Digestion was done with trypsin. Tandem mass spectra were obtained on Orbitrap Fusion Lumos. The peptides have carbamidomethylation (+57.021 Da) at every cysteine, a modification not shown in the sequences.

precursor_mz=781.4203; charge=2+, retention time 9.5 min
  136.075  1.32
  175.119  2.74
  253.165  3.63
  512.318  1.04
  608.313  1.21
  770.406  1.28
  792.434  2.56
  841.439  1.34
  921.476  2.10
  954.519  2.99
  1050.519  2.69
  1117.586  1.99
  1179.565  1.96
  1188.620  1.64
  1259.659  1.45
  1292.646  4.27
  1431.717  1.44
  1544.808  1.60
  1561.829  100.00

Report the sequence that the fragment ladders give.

The precursor's neutral mass is 1560.826 Da, given m/z 781.4203 and charge 2+.

For the y series, read from the C-terminus and start from water plus a proton (19.018):
y1 175.119: +156.101 = R
y(n) 608.313: +433.194 = residues left unassigned
y(n) 792.434: +184.121 = a gap (could be A + L/I, in either order)
y(n) 921.476: +129.042 = E
y(n) 1050.519: +129.043 = E
y(n) 1179.565: +129.046 = E
y(n) 1292.646: +113.081 = L/I
Whole peptide (MH+) minus the last y ion: 269.19 = a gap (could be L/I + R, in either order)

b ions: N-terminus first, starting mass one proton (1.007):
b(n) 512.318: +511.311 = residues left unassigned
b(n) 770.406: +258.088 = tentatively E + E
b(n) 841.439: +71.033 = A
b(n) 954.519: +113.080 = L/I
b(n) 1117.586: +163.067 = Y
b(n) 1188.620: +71.034 = A
b(n) 1259.659: +71.039 = A
How far from the last b ion to MH+ minus water? 284.16 = a gap (could be Q + R, in either order)

The complement of y 175.119 lies 128.06 from b 1259.659: Q

The steps fix [269.19 Da]LEEEALYAAQR, where a mass stands for residues that they leave open. Read L as L or I.

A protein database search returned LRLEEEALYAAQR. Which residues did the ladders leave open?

Gap 269.19 -> LR (269.185)
Calculated mass 1560.826 Da; observed 1560.826 Da.

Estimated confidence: 99%
Ion assignments: 136.08 (immonium Y); 175.12 (y1+); 253.17 (b2-NH3+); 512.32 (b4+); 608.31 (y5+); 770.41 (b6+); 792.43 (y7+); 841.44 (b7+); 921.48 (y8+); 954.52 (b8+); 1050.52 (y9+); 1117.59 (b9+); 1179.57 (y10+); 1188.62 (b10+); 1259.66 (b11+); 1292.65 (y11+); 1431.72 (y12-NH3+); 1561.83 (prec+)